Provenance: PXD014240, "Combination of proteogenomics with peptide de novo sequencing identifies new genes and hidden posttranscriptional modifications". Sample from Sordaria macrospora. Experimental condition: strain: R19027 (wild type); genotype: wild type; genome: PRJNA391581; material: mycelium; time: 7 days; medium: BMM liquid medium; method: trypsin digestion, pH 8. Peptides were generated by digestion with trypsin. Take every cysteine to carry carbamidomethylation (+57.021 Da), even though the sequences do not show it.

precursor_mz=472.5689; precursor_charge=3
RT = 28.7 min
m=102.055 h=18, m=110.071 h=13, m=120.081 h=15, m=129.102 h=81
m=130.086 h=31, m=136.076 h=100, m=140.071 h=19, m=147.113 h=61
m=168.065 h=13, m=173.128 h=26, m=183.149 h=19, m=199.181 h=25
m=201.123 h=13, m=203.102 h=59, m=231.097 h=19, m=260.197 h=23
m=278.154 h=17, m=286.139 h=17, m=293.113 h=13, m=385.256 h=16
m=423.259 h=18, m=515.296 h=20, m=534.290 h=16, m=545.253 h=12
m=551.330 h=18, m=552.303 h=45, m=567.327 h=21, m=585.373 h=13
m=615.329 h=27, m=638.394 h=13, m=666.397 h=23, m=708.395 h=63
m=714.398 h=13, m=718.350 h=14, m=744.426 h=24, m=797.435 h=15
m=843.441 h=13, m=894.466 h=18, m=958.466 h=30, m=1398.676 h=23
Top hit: TEGGIDEVM[Oxidation]AHIK
Confidence: 0.90
Calculated mass: 1414.6762 Da | Error: +6.1 ppm | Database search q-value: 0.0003 | Species: Sordaria macrospora | Neutral mass: 1414.685 Da | Order taken from the database: T1-E2, G3-I5, M9-H11
Peak assignments: 129.102 = y1-H2O; 147.113 = y1; 203.102 = a2; 130.086 = y1-NH3; 958.466 = y8; 615.329 = y5; 260.197 = y2; 231.097 = b2; 551.330 = y5-CH4SO; 894.466 = y8-CH4SO; 102.055 = E immonium; 286.139 = internal GID; 843.441 = y7; 714.398 = y6; 110.071 = H immonium
Looks chimeric with: VKDDSYGVEYIK, 3+, precursor 472.57. Ions: 423.259 = y3; 545.253 = b5; 552.303 = y4; 708.395 = y6